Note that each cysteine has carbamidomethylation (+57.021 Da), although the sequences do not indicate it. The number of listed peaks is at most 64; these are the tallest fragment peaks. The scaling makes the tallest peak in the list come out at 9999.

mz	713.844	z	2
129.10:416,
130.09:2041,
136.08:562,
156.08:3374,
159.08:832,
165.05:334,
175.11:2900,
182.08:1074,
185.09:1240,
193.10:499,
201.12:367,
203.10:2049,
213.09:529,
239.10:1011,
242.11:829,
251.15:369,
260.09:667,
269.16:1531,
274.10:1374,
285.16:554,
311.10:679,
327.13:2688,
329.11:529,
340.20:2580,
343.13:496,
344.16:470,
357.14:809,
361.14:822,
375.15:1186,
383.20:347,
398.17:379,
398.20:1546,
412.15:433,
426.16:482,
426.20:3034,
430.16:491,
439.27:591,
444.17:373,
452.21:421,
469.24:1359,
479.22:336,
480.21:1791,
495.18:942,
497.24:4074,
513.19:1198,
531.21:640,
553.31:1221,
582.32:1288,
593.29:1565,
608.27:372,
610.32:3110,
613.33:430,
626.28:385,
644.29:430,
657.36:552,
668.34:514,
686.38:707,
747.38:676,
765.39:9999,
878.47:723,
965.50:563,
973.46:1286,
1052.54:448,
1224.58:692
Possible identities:
1. TTGDSSIPDNVALH	99%
Modified residues: none; Molecular formula: C59H95N17O24; Intensity explained: 68%; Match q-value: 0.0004; Protein: Carboxylesterase type B domain-containing protein (cest-25, Q9BL43); Location: 164-177; Organism: Caenorhabditis elegans; Order not shown by the fragments: G3-D4
Interpreted peaks: 765.39 -> y7, 497.24 -> internal PDNVA, 156.08 -> y1, 610.32 -> internal PDNVAL, 426.20 -> internal PDNV, 175.11 -> a2, 327.13 -> internal PDN, 340.20 -> y3, 203.10 -> b2, 269.16 -> y2, 274.10 -> internal TGD, 185.09 -> b2-H2O, 553.31 -> y5, 375.15 -> b4, 159.08 -> internal TG, 242.11 -> b3-H2O, 361.14 -> internal TGDS, 357.14 -> b4-H2O, 878.47 -> y8, 1224.58 -> y12, 747.38 -> y7-H2O, 260.09 -> internal GDS, 531.21 -> b6-H2O, 439.27 -> y4, 965.50 -> y9, 285.16 -> internal NVA, 213.09 -> internal PD, 668.34 -> y6, 1052.54 -> y10, 644.29 -> b7-H2O, 444.17 -> b5-H2O, 251.15 -> y2-H2O, 201.12 -> internal SI, 383.20 -> y7^2

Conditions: Species: Caenorhabditis elegans. Experimental condition: strain: syp-4::ha(ie29); gfp::cosa-1(meIs8); genotype: HA-tagged SYP-4, GFP-tagged COSA-1; material: meiotic nuclei from germline; time: young adult (48 hours after L1); medium: peptone-enriched nematode growth medium with E. coli OP50; treatment: bait: anti-HA antibody (SYP-4::HA); extract: anti-HA immunoprecipitation, in-gel digestion. Proteins were digested with chymotrypsin.